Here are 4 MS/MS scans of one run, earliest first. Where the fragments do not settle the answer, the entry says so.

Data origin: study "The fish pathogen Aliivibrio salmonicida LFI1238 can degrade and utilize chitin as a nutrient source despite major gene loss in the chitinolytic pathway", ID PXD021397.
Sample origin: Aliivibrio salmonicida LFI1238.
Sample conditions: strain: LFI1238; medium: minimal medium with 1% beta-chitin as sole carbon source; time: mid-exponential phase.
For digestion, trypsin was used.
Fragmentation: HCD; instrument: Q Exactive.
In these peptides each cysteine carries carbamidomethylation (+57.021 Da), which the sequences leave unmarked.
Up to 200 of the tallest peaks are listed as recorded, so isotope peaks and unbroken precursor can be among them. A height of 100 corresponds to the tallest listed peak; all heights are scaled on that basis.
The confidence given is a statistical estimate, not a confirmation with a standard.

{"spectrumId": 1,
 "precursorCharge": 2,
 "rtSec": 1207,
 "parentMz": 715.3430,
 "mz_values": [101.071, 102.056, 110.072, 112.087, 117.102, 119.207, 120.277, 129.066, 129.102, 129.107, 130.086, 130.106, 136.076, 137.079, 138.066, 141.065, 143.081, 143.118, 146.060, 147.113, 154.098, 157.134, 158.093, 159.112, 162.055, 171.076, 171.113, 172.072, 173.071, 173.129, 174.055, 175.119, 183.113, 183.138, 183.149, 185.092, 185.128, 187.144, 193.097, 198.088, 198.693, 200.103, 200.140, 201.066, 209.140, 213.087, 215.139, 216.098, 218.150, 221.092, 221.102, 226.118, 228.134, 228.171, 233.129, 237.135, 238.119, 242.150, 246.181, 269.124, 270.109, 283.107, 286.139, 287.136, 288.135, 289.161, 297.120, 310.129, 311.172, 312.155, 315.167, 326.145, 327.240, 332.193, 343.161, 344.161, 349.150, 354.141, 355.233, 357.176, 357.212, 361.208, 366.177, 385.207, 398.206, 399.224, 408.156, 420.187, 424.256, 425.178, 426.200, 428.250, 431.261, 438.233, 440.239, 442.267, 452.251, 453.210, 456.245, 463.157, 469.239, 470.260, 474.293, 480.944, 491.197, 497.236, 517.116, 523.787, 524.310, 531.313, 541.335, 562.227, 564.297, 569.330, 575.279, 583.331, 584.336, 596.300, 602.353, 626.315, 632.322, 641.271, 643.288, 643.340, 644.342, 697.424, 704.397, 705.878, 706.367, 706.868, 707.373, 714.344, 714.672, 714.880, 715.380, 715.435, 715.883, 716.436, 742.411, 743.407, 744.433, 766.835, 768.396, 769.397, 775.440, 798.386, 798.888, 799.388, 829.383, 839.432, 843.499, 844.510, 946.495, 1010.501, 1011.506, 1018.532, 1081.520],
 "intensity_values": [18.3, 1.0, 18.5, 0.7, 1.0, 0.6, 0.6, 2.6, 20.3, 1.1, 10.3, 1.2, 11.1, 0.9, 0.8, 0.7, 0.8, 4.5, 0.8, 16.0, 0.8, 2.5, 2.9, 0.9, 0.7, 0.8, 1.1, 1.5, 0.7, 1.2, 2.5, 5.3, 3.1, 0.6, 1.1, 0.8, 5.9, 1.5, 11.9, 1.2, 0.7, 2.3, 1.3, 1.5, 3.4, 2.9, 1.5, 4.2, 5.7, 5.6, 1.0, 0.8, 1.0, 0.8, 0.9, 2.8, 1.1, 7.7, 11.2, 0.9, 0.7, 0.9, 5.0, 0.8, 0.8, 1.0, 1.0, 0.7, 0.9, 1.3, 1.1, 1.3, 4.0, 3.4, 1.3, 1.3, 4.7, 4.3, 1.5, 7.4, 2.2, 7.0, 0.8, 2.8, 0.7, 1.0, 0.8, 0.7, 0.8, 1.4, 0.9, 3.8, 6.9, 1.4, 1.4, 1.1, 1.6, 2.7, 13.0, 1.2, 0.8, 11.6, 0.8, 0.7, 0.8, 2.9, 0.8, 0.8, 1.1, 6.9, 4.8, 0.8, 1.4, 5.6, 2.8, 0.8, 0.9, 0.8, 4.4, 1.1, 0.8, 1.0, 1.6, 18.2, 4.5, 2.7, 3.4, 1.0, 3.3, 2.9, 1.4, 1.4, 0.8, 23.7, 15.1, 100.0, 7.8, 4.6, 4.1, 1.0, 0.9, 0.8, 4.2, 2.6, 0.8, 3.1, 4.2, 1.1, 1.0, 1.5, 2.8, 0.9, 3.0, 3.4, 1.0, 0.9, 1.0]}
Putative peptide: no reliable match

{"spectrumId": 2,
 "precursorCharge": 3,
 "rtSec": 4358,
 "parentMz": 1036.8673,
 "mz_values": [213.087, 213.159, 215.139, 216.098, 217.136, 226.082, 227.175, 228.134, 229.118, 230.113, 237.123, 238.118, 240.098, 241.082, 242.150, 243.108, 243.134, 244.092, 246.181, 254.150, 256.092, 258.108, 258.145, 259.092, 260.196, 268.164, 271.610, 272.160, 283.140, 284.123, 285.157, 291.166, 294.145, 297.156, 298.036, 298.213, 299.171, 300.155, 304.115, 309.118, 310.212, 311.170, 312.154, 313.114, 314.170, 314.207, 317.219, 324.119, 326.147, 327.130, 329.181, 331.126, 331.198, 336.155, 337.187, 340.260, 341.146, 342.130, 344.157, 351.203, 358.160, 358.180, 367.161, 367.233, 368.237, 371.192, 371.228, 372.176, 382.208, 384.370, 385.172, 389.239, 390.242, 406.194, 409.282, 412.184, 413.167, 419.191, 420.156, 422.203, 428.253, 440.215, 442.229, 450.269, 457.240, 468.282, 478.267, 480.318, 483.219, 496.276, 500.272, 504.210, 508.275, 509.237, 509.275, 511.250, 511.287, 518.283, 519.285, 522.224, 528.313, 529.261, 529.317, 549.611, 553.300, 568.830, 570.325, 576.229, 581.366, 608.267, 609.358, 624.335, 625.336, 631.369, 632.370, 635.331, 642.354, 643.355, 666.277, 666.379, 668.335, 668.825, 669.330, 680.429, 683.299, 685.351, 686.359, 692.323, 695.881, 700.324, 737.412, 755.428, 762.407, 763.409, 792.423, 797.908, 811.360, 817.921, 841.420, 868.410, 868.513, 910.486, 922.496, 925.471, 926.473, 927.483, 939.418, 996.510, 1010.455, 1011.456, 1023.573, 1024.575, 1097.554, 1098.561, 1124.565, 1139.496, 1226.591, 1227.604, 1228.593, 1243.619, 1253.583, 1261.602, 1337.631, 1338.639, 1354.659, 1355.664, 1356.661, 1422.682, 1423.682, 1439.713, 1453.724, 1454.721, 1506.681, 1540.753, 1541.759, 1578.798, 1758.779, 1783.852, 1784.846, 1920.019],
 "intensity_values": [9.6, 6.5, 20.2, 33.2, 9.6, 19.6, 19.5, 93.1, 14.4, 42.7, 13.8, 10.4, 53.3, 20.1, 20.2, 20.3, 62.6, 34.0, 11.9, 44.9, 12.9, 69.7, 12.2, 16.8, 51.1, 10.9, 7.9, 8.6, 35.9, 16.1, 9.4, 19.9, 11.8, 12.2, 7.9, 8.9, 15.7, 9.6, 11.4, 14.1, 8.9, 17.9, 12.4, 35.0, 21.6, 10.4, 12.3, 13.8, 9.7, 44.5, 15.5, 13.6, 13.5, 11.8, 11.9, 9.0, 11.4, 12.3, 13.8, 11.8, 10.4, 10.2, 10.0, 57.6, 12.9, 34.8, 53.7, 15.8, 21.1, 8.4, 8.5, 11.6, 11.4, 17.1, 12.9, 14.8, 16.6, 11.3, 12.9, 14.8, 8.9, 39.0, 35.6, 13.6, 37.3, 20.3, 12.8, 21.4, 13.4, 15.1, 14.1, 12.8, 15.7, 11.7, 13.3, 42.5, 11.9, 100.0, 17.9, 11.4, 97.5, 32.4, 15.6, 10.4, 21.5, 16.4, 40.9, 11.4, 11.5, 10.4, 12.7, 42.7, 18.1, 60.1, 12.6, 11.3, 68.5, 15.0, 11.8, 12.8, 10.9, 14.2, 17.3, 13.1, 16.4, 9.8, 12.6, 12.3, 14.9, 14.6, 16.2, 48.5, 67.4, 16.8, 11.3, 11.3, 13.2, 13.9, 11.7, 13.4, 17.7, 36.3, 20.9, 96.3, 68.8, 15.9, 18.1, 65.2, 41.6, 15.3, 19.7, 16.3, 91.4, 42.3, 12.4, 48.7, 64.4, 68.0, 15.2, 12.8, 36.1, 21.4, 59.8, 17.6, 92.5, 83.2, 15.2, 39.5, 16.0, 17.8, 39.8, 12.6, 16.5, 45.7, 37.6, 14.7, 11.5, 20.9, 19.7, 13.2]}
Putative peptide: none found

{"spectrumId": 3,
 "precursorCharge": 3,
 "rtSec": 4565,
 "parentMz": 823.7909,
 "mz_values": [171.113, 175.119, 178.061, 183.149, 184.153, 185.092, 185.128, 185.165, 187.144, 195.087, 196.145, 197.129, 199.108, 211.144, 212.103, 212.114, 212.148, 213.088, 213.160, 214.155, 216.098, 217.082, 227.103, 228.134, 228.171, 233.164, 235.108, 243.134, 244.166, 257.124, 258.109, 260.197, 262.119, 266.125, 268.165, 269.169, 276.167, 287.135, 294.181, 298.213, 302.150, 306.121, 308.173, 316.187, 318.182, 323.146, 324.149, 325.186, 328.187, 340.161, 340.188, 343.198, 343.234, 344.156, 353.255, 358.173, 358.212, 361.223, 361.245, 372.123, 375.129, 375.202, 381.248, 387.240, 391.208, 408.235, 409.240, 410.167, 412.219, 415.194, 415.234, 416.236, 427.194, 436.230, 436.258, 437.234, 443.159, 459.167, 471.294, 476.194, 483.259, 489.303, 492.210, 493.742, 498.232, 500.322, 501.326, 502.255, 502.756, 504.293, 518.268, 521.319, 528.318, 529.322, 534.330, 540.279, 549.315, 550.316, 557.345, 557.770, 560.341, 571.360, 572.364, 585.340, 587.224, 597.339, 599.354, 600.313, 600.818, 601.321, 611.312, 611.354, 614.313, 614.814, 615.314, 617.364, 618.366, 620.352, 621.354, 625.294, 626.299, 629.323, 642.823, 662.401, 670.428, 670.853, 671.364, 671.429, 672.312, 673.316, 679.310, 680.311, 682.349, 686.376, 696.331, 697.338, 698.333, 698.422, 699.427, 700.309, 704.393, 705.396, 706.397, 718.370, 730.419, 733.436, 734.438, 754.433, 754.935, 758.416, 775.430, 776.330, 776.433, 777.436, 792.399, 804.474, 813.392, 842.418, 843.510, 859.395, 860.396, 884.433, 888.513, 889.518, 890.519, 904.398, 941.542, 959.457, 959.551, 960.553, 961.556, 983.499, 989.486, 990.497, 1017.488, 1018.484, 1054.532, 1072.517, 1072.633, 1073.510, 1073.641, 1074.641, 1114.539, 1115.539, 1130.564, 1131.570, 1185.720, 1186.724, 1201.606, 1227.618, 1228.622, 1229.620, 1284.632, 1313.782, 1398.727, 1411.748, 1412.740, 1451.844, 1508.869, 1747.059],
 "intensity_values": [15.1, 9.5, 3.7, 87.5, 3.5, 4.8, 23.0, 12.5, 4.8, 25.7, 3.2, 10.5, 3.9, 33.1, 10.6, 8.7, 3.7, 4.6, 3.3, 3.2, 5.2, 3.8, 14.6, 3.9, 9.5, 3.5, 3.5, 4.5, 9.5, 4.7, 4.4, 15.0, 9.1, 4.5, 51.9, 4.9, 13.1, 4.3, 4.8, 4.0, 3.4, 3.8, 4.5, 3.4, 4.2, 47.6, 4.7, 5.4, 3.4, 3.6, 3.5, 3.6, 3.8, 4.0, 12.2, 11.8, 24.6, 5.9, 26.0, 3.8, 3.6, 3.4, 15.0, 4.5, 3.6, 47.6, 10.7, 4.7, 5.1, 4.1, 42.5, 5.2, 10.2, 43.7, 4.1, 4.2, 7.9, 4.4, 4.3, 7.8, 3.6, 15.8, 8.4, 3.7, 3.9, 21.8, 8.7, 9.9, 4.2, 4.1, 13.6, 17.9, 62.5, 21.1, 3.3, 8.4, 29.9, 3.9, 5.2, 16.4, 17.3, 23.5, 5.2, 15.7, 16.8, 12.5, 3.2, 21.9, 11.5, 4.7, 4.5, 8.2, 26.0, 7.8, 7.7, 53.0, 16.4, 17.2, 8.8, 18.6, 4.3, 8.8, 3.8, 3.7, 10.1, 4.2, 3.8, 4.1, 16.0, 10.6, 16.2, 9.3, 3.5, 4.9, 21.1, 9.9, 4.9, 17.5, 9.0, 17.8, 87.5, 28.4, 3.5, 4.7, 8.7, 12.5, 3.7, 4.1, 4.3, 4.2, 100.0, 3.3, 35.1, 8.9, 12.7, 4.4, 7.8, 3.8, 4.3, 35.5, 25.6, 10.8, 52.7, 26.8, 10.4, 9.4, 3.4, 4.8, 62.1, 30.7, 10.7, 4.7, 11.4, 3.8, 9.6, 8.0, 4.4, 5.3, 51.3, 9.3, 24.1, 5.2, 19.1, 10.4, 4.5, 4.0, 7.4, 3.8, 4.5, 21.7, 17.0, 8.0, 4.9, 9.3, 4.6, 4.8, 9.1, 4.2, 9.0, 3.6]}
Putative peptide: no peptide assigned

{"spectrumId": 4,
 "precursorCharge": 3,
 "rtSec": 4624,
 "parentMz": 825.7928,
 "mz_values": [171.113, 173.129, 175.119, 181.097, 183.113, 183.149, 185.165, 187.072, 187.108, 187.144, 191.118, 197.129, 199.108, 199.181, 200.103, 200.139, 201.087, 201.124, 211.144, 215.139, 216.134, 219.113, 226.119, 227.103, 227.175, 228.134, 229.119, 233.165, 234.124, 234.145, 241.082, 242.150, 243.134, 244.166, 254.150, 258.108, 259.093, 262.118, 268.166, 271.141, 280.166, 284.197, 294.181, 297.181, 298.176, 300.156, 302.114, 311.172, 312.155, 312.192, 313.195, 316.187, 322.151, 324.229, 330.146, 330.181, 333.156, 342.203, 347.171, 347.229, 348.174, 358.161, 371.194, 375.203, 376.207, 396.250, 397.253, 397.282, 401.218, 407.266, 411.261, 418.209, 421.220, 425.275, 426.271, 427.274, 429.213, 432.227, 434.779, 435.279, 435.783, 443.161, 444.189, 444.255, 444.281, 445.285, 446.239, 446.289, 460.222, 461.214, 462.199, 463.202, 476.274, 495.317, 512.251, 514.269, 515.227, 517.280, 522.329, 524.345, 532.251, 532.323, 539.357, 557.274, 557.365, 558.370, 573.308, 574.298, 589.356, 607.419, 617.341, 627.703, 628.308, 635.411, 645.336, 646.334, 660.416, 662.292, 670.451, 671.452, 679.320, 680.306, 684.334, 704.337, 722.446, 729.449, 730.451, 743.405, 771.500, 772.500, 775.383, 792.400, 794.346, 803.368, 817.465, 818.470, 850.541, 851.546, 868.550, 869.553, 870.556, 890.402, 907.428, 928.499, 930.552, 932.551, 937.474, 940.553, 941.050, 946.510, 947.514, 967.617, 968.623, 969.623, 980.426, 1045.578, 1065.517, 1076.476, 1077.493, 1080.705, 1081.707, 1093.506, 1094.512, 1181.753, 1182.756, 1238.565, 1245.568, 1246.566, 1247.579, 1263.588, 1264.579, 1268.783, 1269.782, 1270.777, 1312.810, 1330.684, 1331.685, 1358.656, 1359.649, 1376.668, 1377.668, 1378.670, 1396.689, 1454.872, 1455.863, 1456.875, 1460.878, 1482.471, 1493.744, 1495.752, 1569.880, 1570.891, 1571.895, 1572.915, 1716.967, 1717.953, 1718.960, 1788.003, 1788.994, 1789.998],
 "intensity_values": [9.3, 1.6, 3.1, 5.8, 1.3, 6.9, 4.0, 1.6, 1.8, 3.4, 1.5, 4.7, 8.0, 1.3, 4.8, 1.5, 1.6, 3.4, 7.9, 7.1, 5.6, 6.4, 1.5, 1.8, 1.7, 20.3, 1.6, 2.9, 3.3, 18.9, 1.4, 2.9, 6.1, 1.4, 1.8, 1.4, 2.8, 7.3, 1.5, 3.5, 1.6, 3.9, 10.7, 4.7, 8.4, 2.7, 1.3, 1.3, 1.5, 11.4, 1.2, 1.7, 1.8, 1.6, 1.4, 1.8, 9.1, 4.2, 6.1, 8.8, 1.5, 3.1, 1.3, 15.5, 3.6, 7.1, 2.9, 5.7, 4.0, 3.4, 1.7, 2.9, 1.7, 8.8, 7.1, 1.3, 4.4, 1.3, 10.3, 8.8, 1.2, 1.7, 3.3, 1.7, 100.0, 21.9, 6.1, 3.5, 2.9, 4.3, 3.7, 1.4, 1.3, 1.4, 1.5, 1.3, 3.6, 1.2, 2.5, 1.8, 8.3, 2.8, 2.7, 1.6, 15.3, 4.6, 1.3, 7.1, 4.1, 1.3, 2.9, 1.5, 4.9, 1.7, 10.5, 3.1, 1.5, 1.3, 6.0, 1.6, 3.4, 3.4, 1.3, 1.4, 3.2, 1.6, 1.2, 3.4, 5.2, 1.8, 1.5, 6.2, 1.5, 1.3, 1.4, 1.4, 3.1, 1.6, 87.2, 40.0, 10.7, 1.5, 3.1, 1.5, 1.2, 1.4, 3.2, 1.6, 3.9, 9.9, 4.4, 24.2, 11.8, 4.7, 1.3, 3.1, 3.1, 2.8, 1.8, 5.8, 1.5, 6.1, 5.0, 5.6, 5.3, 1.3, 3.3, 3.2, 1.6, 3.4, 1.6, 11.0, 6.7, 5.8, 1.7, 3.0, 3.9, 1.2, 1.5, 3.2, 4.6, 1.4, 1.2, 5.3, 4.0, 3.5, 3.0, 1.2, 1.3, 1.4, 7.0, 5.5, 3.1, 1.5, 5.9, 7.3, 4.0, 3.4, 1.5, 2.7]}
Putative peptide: not identified